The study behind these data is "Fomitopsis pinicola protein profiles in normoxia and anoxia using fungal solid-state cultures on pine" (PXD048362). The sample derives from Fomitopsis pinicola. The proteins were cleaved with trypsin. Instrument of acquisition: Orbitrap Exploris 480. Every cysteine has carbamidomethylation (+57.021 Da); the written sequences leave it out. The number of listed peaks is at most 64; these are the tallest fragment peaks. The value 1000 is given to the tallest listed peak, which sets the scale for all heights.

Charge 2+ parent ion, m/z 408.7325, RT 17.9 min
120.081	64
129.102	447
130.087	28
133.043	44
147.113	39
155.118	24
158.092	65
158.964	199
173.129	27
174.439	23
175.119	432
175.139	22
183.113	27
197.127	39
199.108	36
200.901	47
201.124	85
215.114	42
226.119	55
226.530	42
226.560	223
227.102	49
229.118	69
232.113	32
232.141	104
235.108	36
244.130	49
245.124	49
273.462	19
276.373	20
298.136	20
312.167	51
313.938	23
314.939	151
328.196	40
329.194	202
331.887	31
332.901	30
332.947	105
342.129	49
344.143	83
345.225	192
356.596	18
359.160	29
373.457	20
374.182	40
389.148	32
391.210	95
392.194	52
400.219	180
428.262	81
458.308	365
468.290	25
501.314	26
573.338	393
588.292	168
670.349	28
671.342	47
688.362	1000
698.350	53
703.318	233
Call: KDDLLGR - confident
Theoretical neutral mass: 815.4501 Da
Precursor mass error: +0.4 ppm
Intensity explained: 53%
Cleavages seen: 6 of 6
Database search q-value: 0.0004
Peak assignments: 158.092 [y1-NH3], 175.119 [y1], 201.124 [int DL-CO], 215.114 [y2-NH3], 226.119 [b2-H2O], 227.102 [b2-NH3], 229.118 [int DL], 232.141 [y2], 244.130 [b2], 328.196 [y3-NH3], 342.129 [b3-NH3], 344.143 [int DDL], 345.225 [y3], 359.160 [b3], 400.219 [prec-NH3++], 458.308 [y4], 573.338 [y5], 670.349 [y6-H2O], 671.342 [y6-NH3], 688.362 [y6]